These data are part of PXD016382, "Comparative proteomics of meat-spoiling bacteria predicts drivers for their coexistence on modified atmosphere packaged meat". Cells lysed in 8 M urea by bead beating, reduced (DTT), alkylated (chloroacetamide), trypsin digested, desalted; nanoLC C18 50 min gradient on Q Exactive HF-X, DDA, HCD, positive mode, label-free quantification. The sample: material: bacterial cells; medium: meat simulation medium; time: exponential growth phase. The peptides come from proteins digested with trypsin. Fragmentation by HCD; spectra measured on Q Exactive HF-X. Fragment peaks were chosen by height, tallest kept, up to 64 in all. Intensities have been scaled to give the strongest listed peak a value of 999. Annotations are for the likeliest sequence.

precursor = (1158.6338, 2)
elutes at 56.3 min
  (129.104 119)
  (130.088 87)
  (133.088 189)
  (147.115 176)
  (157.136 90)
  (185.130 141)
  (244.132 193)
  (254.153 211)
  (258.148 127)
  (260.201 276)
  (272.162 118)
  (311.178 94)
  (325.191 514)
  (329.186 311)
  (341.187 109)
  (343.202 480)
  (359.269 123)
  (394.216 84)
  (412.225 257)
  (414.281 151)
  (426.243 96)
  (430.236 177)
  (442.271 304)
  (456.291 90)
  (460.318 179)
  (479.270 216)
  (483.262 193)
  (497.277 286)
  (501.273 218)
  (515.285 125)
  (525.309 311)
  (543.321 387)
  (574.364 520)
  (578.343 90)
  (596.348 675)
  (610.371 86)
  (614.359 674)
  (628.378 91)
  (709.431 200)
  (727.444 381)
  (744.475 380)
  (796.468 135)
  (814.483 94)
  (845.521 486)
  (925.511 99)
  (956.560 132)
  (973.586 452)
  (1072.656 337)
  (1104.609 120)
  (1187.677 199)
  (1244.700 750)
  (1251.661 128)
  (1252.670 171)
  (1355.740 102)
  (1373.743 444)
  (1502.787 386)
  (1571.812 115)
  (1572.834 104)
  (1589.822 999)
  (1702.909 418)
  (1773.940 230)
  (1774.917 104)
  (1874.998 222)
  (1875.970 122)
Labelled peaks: y1 (147.115) | y2 (260.201) | y3 (359.269) | y4 (460.318) | y5 (574.364) | y7 (744.475) | y8 (845.521) | y9 (973.586) | y10 (1072.656) | y11 (1187.677) | y12 (1244.700) | y13 (1373.743) | y14 (1502.787) | y15 (1589.822) | y16 (1702.909) | y17 (1773.940) | y18 (1874.998) | b2 (185.130) | b3 (272.162) | b4 (343.202) | b5 (442.271) | b6 (543.321) | b7 (614.359) | b8 (727.444) | b9 (814.483) | y1-H2O (129.104) | y1-NH3 (130.088) | y9-NH3 (956.560) | y13-H2O (1355.740) | y15-H2O (1571.812) | b3-H2O (254.153) | b4-H2O (325.191) | b6-H2O (525.309) | b7-H2O (596.348) | b8-H2O (709.431) | b9-H2O (796.468) | b10-H2O (925.511) | a2 (157.136) | internal SAV (258.148) | internal VQT-H2O (311.178) | internal VQT (329.186)
Sequences that fit:
- AISAVTALSEEGDVQTGINTVIK (firm, 99%)
Mods: none; Elemental formula: C99H170N26O37; Calculated monoisotopic mass: 2315.2220 Da; Share of listed intensity explained: 79%; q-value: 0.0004; Order not fixed by the main ion series: A1-I2, G17-I18